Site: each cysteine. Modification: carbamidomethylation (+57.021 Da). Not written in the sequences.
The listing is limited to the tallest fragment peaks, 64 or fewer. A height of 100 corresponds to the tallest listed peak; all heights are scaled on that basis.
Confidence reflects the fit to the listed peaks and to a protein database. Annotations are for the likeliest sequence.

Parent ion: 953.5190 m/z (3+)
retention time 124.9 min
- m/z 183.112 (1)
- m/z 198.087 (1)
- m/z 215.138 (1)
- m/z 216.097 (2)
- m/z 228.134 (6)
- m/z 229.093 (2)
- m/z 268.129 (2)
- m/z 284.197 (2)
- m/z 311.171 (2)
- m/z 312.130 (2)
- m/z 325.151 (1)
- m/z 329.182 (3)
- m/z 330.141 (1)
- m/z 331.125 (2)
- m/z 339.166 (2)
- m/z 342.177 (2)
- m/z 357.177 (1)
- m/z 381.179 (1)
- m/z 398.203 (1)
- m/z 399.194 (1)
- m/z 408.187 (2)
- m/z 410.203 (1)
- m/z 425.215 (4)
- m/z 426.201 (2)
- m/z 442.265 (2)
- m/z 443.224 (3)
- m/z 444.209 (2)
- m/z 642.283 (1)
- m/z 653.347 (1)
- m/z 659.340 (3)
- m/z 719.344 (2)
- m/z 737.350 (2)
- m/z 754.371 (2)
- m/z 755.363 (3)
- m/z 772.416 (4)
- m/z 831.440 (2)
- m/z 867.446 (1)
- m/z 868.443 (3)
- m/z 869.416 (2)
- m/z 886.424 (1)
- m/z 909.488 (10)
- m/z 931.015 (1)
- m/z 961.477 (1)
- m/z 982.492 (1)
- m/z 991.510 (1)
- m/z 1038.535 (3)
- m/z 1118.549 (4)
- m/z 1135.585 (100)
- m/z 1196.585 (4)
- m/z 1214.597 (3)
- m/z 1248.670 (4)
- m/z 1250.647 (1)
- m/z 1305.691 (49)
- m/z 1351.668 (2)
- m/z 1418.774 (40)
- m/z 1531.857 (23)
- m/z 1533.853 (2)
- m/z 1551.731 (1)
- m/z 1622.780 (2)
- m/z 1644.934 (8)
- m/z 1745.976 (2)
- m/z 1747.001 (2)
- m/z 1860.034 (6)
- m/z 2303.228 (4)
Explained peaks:
y5: 659.340
y7: 909.488
y8: 1038.535
y9: 1135.585
y10: 1248.670
y11: 1305.691
y11++: 653.347
y12: 1418.774
y13: 1531.857
y14: 1644.934
y15: 1745.976
y16: 1860.034
y20: 2303.228
b2: 228.134
b3: 342.177
b4: 443.224
b8: 886.424
b11: 1214.597
y9-NH3: 1118.549
b3-NH3: 325.151
b4-H2O: 425.215
b4-NH3: 426.201
b9-NH3: 982.492
b11-H2O: 1196.585
internal NT-H2O: 198.087
internal TL: 215.138
internal NT: 216.097
internal NN: 229.093
internal IIG: 284.197
internal NTL-H2O: 311.171
internal NNT-H2O: 312.130
internal NTL: 329.182
internal NNT: 330.141
internal SNE: 331.125
internal NEI-H2O: 339.166
internal NEI: 357.177
internal INTL: 442.265
internal LSNE: 444.209
internal PEHLNQ: 719.344
Candidates:
  LNNTLSNEINTLIIGIPEHLNQLER - near certain
PTMs: none
Elemental formula: C124H208N36O41
Calculated monoisotopic mass: 2857.5298 Da
Explained intensity: 88%
Backbone bonds with an ion: 16 of 24
Observed mass: 2857.535 Da
Residues the ladder does not order: L1-N2, S6-E8, H19-L20, N21-R25

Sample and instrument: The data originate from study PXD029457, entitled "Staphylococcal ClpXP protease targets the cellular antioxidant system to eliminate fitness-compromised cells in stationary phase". This one is from Staphylococcus aureus. The study asks how Staphylococcus aureus maintains population fitness in stationary phase after growth with excess glucose, proposing that acetate-induced protein damage triggers ClpXP-dependent cell death by degrading antioxidant capacity. Proteomes of a clpP mutant and wild type were compared in stationary phase, with three biological replicates per group. Enzyme: trypsin. Acquisition was done on Orbitrap Fusion Lumos.